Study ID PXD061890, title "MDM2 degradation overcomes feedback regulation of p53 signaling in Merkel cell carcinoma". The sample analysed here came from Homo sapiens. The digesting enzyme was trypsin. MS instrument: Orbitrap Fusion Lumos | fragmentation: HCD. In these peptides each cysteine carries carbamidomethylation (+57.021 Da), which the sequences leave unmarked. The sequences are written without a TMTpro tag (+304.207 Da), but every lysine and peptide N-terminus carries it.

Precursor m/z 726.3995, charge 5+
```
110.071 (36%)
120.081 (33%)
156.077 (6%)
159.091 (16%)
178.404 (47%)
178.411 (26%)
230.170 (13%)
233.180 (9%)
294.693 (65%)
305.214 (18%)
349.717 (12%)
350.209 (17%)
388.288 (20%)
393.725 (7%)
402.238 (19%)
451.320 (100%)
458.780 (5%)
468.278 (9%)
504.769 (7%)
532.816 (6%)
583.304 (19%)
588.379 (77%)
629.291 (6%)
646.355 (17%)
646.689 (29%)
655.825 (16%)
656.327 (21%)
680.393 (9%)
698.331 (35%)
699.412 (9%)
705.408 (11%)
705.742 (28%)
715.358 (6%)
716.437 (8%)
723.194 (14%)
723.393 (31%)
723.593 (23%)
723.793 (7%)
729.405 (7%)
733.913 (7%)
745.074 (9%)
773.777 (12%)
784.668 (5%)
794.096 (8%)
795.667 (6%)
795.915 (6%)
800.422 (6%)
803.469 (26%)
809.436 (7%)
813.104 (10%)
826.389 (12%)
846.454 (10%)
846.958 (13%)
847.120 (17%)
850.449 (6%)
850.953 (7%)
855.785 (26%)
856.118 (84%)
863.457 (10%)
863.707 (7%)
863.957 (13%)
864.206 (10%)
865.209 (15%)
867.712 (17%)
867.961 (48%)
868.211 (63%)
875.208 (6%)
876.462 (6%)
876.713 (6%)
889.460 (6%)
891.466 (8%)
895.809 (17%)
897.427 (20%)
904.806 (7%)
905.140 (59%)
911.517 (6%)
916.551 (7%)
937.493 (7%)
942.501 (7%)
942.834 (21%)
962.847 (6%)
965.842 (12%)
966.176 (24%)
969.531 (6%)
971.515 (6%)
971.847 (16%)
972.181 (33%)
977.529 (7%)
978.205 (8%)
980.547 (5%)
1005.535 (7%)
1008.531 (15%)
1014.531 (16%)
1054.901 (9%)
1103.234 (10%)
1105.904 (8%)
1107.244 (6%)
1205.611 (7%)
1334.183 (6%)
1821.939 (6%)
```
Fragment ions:
y(1) +K	451.320
y(2) +H	588.379
y(2)(2+)	294.693
y(3) +Q	716.437
y(4) +S	803.469
y(4)(2+)	402.238
y(5) +L	916.551
y(5)(2+)	458.780
y(12)(2+)	846.454
b(1) +Y	468.278
b(2) +D	583.304
b(3) +D	698.331
b(4) +Q	826.389
b(5) +A	897.427
b(8)(2+) +WAR	655.825
b(11)(3+) +PPK	646.355
b(17)(3+)	855.785
b(18)(3+) +F	904.806
b(19)(3+) +L	942.501
b(20)(3+) +S	971.515
y(3)-NH3	699.412
y(3)-NH3(2+)	350.209
y(4)-NH3(2+)	393.725
internal PPTFGE	629.291
imm(H)	110.071
imm(F)	120.081
imm(W)	159.091
tag ion	305.214
b(11)(3+)+i	646.689
b(8)(2+)+i	656.327
y(12)(2+)+i	846.958
b(19)(3+)+i	942.834
b(20)(3+)+i	971.847
b(20)(3+)+2i	972.181
Best match: YDDQAWARPPKPPTFGEFLSQHK 99%
Mods: only the fixed ones
Formula: C150[13C]21H254N36[15N]6O44
Calculated monoisotopic mass: 3626.9456 Da
Explained intensity: 45%
Precursor neutral mass: 3626.961 Da